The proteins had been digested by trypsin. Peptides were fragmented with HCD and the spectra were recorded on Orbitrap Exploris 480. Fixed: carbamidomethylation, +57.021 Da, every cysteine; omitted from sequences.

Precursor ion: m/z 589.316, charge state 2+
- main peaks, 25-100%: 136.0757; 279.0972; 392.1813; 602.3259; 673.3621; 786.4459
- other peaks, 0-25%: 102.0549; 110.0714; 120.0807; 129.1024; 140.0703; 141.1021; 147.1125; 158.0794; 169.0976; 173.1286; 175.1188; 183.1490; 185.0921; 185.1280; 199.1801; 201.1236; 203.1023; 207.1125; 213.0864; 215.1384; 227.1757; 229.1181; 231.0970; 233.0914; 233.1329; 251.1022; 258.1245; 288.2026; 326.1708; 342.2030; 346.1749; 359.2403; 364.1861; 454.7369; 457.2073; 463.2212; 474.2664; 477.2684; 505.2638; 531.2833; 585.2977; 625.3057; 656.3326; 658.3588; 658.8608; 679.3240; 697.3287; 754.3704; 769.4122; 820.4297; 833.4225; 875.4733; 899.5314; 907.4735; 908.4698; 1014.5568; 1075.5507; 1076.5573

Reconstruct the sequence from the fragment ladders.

The neutral mass of the precursor (m/z 589.316, 2+) is 1176.617 Da.

Beginning at water plus a proton (19.018), read the y ions from the C-terminus:
y1 175.1188: +156.1010 = R
y2 288.2026: +113.0838 = L/I
y3 359.2403: +71.0377 = A
y4 474.2664: +115.0261 = D
y5 602.3259: +128.0595 = Q
y6 673.3621: +71.0362 = A
y7 786.4459: +113.0838 = L/I
y8 899.5314: +113.0855 = L/I
y9 1014.5568: +115.0254 = D
What remains between the final y ion and the whole peptide (MH+)? 163.07 = Y

From a start of one proton (1.007), the b ions read from the N-terminal end:
b2 279.0972: +278.0899 = a gap that fits D + Y, or F + M, or M + M(+15.99) (order open)
b3 392.1813: +113.0841 = L/I
b4 505.2638: +113.0825 = L/I

The peptide matched here is YDILAQDALR; its mass is calculated as 1176.614 Da. Telling L from I takes more than these masses.

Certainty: almost certain
Peaks accounted for: y1 175.1188, y2 288.2026, y3 359.2403, y4 474.2664, y5 602.3259, y6 673.3621, y7 786.4459, y8 899.5314, y9 1014.5568, b2 279.0972, b3 392.1813, b4 505.2638, y5-NH3 585.2977, y6-NH3 656.3326, y7-NH3 769.4122, a2 251.1022, a3 364.1861, a4 477.2684, internal LA 185.1280, internal IL-CO 199.1801, internal DI-CO 201.1236, internal IL 227.1757, internal DI 229.1181, internal DIL 342.2030, Imm-Y 136.0757